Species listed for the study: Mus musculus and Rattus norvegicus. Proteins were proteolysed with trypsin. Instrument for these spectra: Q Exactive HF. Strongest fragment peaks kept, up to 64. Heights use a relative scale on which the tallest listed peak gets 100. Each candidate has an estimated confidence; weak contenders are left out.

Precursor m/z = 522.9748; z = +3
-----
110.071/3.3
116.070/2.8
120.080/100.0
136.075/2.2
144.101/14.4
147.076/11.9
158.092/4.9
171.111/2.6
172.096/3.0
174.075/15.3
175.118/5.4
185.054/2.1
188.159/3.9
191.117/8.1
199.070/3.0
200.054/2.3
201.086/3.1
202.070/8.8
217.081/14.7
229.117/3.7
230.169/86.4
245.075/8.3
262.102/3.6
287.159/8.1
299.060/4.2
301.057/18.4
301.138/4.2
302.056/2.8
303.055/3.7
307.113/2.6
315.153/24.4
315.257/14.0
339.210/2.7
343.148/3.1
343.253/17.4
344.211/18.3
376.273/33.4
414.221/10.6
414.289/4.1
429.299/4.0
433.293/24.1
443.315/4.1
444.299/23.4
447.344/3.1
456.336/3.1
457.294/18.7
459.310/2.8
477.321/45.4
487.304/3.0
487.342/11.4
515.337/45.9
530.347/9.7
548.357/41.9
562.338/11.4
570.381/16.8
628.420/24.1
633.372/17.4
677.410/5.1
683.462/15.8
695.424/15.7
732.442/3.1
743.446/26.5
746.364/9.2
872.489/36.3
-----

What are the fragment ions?
376.273 = y1 +K(+229.16); 477.321 = y2 +T; 548.357 = y3 +A; 695.424 = y4 +F; 343.253 = b1 +(+229.16)-I; 444.299 = b2 +T; 515.337 = b3 +A; 628.420 = b4 +L; 743.446 = b5 +D; 872.489 = b6 +E; 459.310 = y2-H2O; 530.347 = y3-H2O; 677.410 = y4-H2O; 339.210 = y4-H2O²⁺; 315.257 = a1; 487.342 = a3; 217.081 = int DE-CO; 229.117 = int LD; 245.075 = int DE; 120.080 = imm F; 230.169 = tag ion

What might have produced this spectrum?
(+229.16)-ITALDEFATK(+229.16) (confidence 99%)

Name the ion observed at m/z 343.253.
m/z 343.253 is identified as b1, representing the first residue (I), charge 1+.

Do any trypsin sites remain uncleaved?
There are none.